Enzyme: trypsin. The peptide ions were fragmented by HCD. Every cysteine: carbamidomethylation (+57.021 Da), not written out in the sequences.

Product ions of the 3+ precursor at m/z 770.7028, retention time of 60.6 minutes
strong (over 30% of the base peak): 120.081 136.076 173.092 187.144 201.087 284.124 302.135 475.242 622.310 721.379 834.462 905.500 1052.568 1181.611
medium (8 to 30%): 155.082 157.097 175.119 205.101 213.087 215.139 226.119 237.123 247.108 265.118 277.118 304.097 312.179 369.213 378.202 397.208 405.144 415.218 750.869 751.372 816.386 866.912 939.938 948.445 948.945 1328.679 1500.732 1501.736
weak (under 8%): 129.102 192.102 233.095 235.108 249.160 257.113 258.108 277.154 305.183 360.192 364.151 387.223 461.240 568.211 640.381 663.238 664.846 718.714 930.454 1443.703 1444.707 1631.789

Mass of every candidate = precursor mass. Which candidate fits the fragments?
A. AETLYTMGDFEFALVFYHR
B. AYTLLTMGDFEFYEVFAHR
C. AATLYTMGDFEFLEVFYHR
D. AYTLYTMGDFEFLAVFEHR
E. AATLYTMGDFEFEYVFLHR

Answer: A, AETLYTMGDFEFALVFYHR. b and y ions that find a matching peak: 20 for A, 4 for B, 7 for C, 3 for D and 5 for E.

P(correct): 0.99
Peak identities:
175.119	y1
312.179	y2
475.242	y3
622.310	y4
721.379	y5
834.462	y6
905.500	y7
1052.568	y8
1181.611	y9
1328.679	y10
664.846	y10²⁺
1443.703	y11
1500.732	y12
750.869	y12²⁺
816.386	y13²⁺
866.912	y14²⁺
948.445	y15²⁺
201.087	b2
302.135	b3
415.218	b4
939.938	y15-NH3²⁺
284.124	b3-H2O
397.208	b4-H2O
173.092	a2
387.223	a4
187.144	int TL-CO
205.101	int TM-CO
215.139	int TL
233.095	int TM
237.123	int YT-CO
247.108	int YT-H2O
249.160	int LY-CO
265.118	int YT
277.118	int FE
277.154	int LY
304.097	int MGD
360.192	int TLY-H2O
378.202	int TLY
405.144	int TMGD
461.240	int EFAL
120.081	immonium F
136.076	immonium Y
751.372	y12²⁺+i
948.945	y15²⁺+i
1444.707	y11+i
1501.736	y12+i